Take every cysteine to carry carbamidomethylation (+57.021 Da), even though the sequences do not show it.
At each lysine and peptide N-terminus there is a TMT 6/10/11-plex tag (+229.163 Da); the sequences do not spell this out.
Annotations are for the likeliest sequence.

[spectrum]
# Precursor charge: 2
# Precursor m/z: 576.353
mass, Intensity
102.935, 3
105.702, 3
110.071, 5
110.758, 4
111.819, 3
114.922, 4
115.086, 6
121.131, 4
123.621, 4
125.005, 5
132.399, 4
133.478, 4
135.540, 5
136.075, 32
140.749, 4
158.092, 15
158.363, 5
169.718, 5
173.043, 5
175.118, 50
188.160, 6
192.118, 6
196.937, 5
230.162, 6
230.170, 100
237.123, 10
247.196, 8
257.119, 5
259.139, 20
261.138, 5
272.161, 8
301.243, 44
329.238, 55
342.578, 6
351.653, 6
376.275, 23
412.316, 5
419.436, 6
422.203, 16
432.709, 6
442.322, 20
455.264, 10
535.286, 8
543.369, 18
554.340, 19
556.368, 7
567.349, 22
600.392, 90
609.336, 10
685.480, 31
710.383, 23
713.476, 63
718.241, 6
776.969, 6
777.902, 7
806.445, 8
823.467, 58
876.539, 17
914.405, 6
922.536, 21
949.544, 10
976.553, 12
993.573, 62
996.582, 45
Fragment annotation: 136.075 [immonium Y], 158.092 [y1-NH3], 175.118 [y1], 230.170 [intact tag], 259.139 [y2-NH3], 272.161 [internal-LTG], 301.243 [a1], 329.238 [b1], 422.203 [y3-NH3], 442.322 [b2], 535.286 [y4-NH3], 543.369 [b3], 567.349 [p-H2O++], 600.392 [b4], 609.336 [y5], 685.480 [a5], 710.383 [y6], 713.476 [b5], 806.445 [y7-NH3], 823.467 [y7], 876.539 [b6]
Match: VLTGIYTR
Chance of being right: 99%
Other possibilities: none close
Calculated monoisotopic mass: 1150.6913 Da
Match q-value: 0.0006
Precursor neutral mass: 1150.691 Da
Stretches of unproven order: none

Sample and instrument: Protease: trypsin. Instrument for these spectra: Orbitrap Fusion Lumos.